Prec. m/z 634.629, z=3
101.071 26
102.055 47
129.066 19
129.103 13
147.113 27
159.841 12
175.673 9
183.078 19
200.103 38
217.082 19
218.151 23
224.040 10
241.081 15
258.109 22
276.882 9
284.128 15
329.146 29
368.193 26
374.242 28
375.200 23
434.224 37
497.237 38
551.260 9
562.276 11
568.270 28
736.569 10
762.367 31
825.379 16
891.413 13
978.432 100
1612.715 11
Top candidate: QAEPAAQEVSEEAQSEAK 98%
Mods: none | Calculated monoisotopic mass: 1900.8650 Da | Bond coverage: 12 of 17 | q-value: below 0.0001
Peak annotations: y1 147.113, y2 218.151, y4 434.224, y5 562.276, y7 762.367, y8 891.413, y9 978.432, b2 200.103, b3 329.146, b5 497.237, b6 568.270, b8 825.379, y1-18 129.103, b2-17 183.078, a1 101.071, int. SE 217.082, int. QE 258.109, int. PAAQ 368.193, immonium E 102.055

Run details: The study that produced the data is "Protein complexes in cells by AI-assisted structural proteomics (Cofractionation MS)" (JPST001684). Sample: Bacillus subtilis subsp. subtilis str. 168. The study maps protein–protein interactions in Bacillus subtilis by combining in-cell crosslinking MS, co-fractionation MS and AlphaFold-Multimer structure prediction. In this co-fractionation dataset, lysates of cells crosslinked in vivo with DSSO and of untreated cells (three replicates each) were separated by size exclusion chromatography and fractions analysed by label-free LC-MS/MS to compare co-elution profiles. Recorded for this sample: strain: 168. Protein cleavage by trypsin. Source instrument: Q Exactive.